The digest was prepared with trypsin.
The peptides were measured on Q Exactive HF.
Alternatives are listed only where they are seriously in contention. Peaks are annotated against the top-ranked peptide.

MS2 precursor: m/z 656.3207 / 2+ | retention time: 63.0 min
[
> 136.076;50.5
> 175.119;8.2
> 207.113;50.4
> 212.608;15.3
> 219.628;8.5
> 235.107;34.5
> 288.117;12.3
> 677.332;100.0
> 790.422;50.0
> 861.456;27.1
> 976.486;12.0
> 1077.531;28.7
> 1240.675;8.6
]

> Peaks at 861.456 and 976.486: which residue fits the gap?
The difference is 115.030, which corresponds to aspartate (D), residue mass 115.027.

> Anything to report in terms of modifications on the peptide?
Negative.

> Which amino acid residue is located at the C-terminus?
R, that is, arginine.

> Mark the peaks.
mz,ion
175.119,y1 +R
677.332,y6
790.422,y7 +I
861.456,y8 +A
976.486,y9 +D
1077.531,y10 +T
235.107,b2 +YA
207.113,a2
288.117,int. ATD
136.076,imm Y

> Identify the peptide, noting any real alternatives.
YATDAIGTASWR
Assignment confidence: secure
Next best: none